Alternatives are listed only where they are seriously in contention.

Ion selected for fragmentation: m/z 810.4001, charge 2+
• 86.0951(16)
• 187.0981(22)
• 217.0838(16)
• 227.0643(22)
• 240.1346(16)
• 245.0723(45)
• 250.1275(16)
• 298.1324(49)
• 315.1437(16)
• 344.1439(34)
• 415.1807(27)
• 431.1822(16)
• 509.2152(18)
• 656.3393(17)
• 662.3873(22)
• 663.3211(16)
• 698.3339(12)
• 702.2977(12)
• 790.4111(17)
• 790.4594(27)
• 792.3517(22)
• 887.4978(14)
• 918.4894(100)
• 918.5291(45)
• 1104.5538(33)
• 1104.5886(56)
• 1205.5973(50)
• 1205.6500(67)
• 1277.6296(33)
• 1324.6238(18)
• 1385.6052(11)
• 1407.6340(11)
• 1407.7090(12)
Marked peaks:
| m/z | ion |
|---|---|
| 662.3873 | y6 |
| 918.4894 | y8 +QQ |
| 1104.5886 | y9 +W |
| 1205.6500 | y10 +T |
| 245.0723 | b2 +ED |
| 344.1439 | b3 +V |
| 415.1807 | b4 +A |
| 702.2977 | b6 +TW |
| 227.0643 | b2-H2O |
| 217.0838 | a2 |
| 315.1437 | int WQ |
| 86.0951 | immonium L/I |
Ranked matches: {"EDVATWQQSSLSLR": "90%"}
Theoretical neutral mass: 1618.7951 Da
Precursor error: -5.8 ppm
Share of listed intensity explained: 48%
Bonds covered: 6 of 13
Observed mass: 1618.786 Da
Order taken from the database: E1-D2, S9-R14

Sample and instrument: The origin of the sample is Homo sapiens. The sample: strain: induced pluripotent stem cell line 606A1, passage 46; material: cell lysate. Proteolysis: trypsin. Spectrometer: TripleTOF 5600.